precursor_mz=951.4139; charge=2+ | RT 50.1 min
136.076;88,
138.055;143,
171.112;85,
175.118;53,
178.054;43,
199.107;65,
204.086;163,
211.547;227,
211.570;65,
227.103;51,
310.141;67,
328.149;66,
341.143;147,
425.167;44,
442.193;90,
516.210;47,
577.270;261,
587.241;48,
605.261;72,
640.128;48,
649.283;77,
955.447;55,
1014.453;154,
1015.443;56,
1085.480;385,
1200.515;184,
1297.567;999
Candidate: TPENYPN(+0.98)AGLTMNYC(+57.02)R
Match confidence: 40%
Other candidates: something unlisted [60%]
Measured neutral mass: 1900.813 Da
Labelled peaks: imm. Y = 136.076, a2 = 171.112, y1 = 175.118, b2 = 199.107, internal-PE = 227.103, b3-H2O = 310.141, b3 = 328.149, internal-PEN = 341.143, b4-NH3 = 425.167, b4 = 442.193, b5-H2O = 587.241, b5 = 605.261, y11++ = 649.283, y8 = 1014.453, y9 = 1085.480, y10 = 1200.515, y11 = 1297.567

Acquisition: Sample source (organism): Homo sapiens. Sample details: material: aortic valve leaflet; extract: 4 M guanidine hydrochloride extract (core matrisome), deglycosylated. Protease for the digest: trypsin. How were the spectra acquired? On Q Exactive HF, using HCD.